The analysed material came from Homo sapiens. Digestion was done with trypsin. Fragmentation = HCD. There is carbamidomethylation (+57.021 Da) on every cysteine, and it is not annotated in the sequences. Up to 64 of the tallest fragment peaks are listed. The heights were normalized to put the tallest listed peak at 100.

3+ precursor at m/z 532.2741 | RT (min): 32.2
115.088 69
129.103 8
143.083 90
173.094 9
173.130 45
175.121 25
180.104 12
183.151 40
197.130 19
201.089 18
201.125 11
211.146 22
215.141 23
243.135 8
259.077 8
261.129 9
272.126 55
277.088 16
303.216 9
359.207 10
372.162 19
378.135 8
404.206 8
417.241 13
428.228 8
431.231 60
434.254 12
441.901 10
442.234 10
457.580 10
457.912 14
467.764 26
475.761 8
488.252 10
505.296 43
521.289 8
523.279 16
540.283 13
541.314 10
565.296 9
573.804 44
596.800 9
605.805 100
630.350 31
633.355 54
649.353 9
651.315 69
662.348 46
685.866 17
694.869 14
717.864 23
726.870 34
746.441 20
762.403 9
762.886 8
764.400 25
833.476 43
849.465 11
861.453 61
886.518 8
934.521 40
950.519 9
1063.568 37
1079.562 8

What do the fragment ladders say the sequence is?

The precursor m/z of 532.2741 at charge 3+ translates to a neutral mass of 1593.800 Da.

The y ions, taken from the C-terminus, build up from water plus a proton (19.018):
y1 175.121: +156.103 = R
y2 303.216: +128.095 = K
y3 434.254: +131.038 = M
y4 505.296: +71.042 = A
y5 633.355: +128.059 = Q
y6 746.441: +113.086 = L/I
y7 833.476: +87.035 = S
y8 934.521: +101.045 = T
y9 1063.568: +129.047 = E
MH+ exceeds the last y ion by 531.24, corresponding to an unassigned stretch

Take a proton (1.007) as the start and read the b series from the N-terminus:
b2 143.083: +142.076 = maybe A + A
b3 272.126: +129.043 = E

b 272.126 plus y 1063.568 differs from the neutral mass plus two protons by 260.12 = a gap that may be L/I + M(+15.99), or P + Y (this step gives no order)

What the steps support is [gap 142.076]E[gap 260.12]ETSLQAMKR; they leave the rest open. L = Leu or Ile.

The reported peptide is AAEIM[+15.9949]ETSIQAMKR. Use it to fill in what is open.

142.076: AA, 142.074 by calculation
260.12: IM[+15.9949], 260.119 by calculation
Whole peptide: calculated 1593.785 Da, measured 1593.800.

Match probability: 0.99
Peak assignments: a2 (115.088); b2 (143.083); int(AE-CO) (173.094); int(SI-CO) (173.130); y1 (175.121); int(AE) (201.089); int(SI) (201.125); int(EI-CO) (215.141); int(EI) (243.135); int(M[+15.9949]E-H2O) (259.077); int(IM[+15.9949]) (261.129); b3 (272.126); int(M[+15.9949]E) (277.088); y2 (303.216); int(M[+15.9949]ET) (378.135); y7++ (417.241); y3 (434.254); y11+++ (441.901); y11+++ M+1 (442.234); y8++ (467.764); y4 (505.296); y9-H2O++ (523.279); y10-CH4SO++ (573.804); y10-H2O++ (596.800); y10++ (605.805); y11-CH4SO++ (630.350); y5 (633.355); y11++ (662.348); y12-CH4SO++ (694.869); y12-H2O++ (717.864); y12++ (726.870); y6 (746.441); y7 (833.476); y8 (934.521); y9 (1063.568)